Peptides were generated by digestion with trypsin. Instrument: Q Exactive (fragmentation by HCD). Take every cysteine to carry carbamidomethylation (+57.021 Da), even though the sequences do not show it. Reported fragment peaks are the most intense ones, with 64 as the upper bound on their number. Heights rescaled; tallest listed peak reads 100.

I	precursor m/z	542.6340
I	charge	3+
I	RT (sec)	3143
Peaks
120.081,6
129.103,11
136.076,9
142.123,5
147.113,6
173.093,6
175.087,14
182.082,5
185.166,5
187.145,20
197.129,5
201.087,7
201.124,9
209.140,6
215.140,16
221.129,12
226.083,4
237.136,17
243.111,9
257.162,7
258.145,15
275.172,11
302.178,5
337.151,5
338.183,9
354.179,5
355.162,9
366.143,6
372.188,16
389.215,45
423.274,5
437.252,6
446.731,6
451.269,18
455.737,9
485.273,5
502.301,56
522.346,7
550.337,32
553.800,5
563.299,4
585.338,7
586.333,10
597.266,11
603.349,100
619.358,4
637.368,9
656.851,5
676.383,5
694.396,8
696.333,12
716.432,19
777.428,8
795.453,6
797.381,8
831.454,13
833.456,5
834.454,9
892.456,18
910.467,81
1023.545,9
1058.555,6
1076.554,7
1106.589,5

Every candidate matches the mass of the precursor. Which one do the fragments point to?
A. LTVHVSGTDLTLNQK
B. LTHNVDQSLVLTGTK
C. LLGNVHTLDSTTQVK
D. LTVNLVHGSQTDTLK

Candidate A. Matching the b and y ions to the spectrum gives 18 for A, 2 for B, 1 for C and 3 for D.

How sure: 0.99
Peak annotations: 603.349 y5, 910.467 b9, 502.301 y4, 389.215 y3, 550.337 b5, 187.145 a2, 716.432 y6, 892.456 b9-H2O, 451.269 b4, 237.136 VH internal, 215.140 b2, 372.188 y3-NH3, 258.145 y2-NH3, 831.454 y7, 129.103 y1-H2O, 275.172 y2, 338.183 TVH internal, 637.368 b6, 243.111 NQ internal, 1023.545 b10, 201.124 TV internal, 455.737 b9++, 694.396 b7, 777.428 b8-H2O, 585.338 y5-H2O, 522.346 a5, 257.162 y2-H2O, 1076.554 y10, 209.140 VH-CO internal, 147.113 y1, 1058.555 y10-H2O, 437.252 TVHV internal, 446.731 b9-H2O++, 485.273 y4-NH3, 1106.589 b11-H2O, 302.178 y5++, 553.800 b11-H2O++, 676.383 b7-H2O, 656.851 y12++, 197.129 b2-H2O, 423.274 a4, 619.358 b6-H2O